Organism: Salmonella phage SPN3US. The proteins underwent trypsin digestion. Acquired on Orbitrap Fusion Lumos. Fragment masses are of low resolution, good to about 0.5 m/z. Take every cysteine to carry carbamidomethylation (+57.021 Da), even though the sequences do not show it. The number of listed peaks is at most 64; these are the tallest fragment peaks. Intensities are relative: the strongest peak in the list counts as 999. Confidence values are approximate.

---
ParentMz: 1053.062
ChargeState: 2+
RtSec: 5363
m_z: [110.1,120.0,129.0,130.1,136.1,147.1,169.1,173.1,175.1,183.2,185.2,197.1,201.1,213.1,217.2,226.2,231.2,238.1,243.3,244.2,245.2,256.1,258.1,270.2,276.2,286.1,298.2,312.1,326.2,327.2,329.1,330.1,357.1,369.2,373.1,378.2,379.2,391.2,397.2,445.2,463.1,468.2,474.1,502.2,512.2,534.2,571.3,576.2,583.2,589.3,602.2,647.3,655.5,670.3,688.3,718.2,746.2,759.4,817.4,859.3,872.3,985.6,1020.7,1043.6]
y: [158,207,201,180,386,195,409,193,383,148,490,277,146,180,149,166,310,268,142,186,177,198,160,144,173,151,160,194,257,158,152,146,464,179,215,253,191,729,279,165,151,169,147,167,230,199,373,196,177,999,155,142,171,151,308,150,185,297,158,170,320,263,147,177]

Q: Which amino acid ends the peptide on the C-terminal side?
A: Residue: lysine (K).

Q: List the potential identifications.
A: ATTTPVEADAYLIAVPTPFK [99%]

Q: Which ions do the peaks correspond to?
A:
ion	m/z
y1	147.1
y3	391.2
y5	589.3
y6	688.3
y7	759.4
y8	872.3
y9	985.6
y15^2+	817.4
b2	173.1
b6	571.3
y1-H2O	129.0
y3-H2O	373.1
y6-H2O	670.3
b3-H2O	256.1
b4-H2O	357.1
imm(F)	120.0
imm(Y)	136.1

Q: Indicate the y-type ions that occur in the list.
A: y1, y3, y5, y6, y7, y8, y9 and y15.

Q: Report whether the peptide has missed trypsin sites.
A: Zero.

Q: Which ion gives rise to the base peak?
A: m/z 589.3: y5, the last 5 residues (PTPFK), charge 1+.